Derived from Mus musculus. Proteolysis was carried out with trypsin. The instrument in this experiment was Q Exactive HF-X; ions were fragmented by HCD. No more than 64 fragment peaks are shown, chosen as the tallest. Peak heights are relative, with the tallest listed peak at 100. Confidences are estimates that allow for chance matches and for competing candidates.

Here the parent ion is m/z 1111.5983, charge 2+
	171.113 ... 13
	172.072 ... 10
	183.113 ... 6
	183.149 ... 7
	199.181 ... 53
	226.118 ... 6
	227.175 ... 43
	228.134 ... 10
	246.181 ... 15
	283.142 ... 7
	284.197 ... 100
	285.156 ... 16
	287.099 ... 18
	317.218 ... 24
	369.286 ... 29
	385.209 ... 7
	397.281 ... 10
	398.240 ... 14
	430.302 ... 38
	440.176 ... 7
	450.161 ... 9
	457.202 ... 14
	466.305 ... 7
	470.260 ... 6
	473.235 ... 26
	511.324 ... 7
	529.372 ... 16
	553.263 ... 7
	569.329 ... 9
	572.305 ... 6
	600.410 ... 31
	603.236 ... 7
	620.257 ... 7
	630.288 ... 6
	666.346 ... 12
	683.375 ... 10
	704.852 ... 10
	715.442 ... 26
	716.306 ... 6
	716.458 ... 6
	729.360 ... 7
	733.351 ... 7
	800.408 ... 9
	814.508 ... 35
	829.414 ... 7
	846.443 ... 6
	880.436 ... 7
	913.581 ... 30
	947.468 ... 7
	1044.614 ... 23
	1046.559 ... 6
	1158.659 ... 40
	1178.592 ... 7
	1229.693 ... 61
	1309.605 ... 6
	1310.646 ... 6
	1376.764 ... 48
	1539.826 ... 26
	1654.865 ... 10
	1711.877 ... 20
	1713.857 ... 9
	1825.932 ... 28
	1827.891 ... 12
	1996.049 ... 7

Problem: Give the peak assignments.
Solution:
  284.20 b3
  1229.69 y12
  199.18 a2
  1376.76 y13
  227.18 b2
  1158.66 y11
  430.30 y4
  814.51 y8
  600.41 y6
  913.58 y9
  369.29 a4
  1825.93 y17
  1539.83 y14
  715.44 y7
  317.22 y3
  1044.61 y10
  1711.88 y16
  287.10 internal-NGD
  529.37 y5
  285.16 internal-GIN
  246.18 y2
  398.24 internal-IGIN
  171.11 internal-IG
  666.35 b7-NH3
  172.07 internal-NG
  397.28 b4
  1654.87 y15
  683.38 b7
  228.13 internal-IN
  450.16 internal-NGDY
  511.32 b5
  1178.59 b11
  385.21 internal-VVDA
  829.41 b8-NH3
  1996.05 y19
  1046.56 y20-NH3^2
  846.44 b8

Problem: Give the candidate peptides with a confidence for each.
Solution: IIGINGDYFANMVVDAVLAVK (prob. 0.99)

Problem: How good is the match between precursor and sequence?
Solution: Referenced to the computed m/z of 1111.5981, the error is +0.2 ppm.

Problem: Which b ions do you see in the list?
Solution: b2, b3, b4, b5, b7, b8 and b11.

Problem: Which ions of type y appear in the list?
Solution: y2, y3, y4, y5, y6, y7, y8, y9, y10, y11, y12, y13, y14, y15, y16, y17 and y19.

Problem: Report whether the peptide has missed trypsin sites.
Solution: No missed sites.